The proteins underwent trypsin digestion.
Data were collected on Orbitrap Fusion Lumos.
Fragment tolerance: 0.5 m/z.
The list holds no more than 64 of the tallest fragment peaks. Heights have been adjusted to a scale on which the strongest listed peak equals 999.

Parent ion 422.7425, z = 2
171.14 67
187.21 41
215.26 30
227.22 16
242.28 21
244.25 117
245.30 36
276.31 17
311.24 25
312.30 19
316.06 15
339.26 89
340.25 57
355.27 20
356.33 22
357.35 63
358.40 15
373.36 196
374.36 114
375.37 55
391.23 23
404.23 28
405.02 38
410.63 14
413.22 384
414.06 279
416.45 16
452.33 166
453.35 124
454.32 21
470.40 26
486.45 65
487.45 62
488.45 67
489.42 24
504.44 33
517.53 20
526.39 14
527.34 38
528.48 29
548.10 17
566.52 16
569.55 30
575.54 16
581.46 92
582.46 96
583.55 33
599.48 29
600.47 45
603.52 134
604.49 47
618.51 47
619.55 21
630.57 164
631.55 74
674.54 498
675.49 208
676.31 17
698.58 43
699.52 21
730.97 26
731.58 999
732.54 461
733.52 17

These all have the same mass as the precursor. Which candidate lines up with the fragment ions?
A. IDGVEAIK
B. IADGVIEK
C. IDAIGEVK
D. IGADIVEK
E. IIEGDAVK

Final answer: D, IGADIVEK.

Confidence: almost certain, 99%
Annotation: y_7 at 731.58; y_6 at 674.54; y_7 13C at 732.54; y_6 13C at 675.49; b_5-H2O at 452.33; y_5 at 603.52; b_4-H2O at 339.26; y_4 at 488.45; y_3 at 375.37; y_5 13C at 604.49; b_7 at 698.58; b_6 at 569.55; y_4 13C at 489.42; b_3 at 242.28; b_7 13C at 699.52; y_2 at 276.31